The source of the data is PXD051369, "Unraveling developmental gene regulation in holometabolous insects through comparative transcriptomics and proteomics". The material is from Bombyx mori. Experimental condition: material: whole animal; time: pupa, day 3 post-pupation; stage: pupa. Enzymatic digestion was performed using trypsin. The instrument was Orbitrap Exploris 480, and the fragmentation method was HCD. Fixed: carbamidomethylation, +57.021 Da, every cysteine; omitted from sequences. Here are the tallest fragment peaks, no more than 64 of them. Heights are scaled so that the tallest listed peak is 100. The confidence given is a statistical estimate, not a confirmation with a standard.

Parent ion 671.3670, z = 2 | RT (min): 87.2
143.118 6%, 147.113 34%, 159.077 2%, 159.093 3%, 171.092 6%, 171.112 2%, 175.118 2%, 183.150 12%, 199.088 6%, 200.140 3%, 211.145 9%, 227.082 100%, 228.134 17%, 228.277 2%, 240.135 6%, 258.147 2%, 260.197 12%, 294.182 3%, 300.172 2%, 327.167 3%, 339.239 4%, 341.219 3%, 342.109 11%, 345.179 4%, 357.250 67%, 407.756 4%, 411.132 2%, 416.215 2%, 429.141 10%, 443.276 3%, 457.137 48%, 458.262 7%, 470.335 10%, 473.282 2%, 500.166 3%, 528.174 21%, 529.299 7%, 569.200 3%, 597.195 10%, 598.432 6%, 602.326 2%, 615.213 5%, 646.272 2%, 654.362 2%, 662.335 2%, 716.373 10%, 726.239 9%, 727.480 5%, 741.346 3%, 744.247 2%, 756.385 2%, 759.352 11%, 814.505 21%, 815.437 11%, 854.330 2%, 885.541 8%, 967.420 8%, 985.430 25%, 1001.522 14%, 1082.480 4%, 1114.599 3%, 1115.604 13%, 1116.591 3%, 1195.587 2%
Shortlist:
1) LNIWVNEANIR (0.90)
Formula: C60H96N18O17 | Mass error: -0.5 ppm | Bond coverage: 7 of 10 | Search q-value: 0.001 | Precursor neutral mass: 1340.719 Da | Order taken from the database: L1-N2, A8-I10
Annotation:
143.118 6% = none, 147.113 34% = none, 159.077 2% = none, 159.093 3% = imm. W, 171.092 6% = none, 171.112 2% = none, 175.118 2% = y1, 183.150 12% = none, 199.088 6% = none, 200.140 3% = a2, 211.145 9% = none, 227.082 100% = none, 228.134 17% = b2, 228.277 2% = none, 240.135 6% = none, 258.147 2% = none, 260.197 12% = none, 294.182 3% = none, 300.172 2% = none, 327.167 3% = none, 339.239 4% = none, 341.219 3% = b3, 342.109 11% = none, 345.179 4% = none, 357.250 67% = none, 407.756 4% = none, 411.132 2% = none, 416.215 2% = none, 429.141 10% = none, 443.276 3% = none, 457.137 48% = none, 458.262 7% = none, 470.335 10% = none, 473.282 2% = y4, 500.166 3% = none, 528.174 21% = none, 529.299 7% = none, 569.200 3% = none, 597.195 10% = none, 598.432 6% = none, 602.326 2% = y5, 615.213 5% = none, 646.272 2% = none, 654.362 2% = none, 662.335 2% = none, 716.373 10% = y6, 726.239 9% = none, 727.480 5% = none, 741.346 3% = none, 744.247 2% = none, 756.385 2% = none, 759.352 11% = none, 814.505 21% = none, 815.437 11% = y7, 854.330 2% = none, 885.541 8% = none, 967.420 8% = none, 985.430 25% = none, 1001.522 14% = y8, 1082.480 4% = none, 1114.599 3% = y9, 1115.604 13% = none, 1116.591 3% = none, 1195.587 2% = none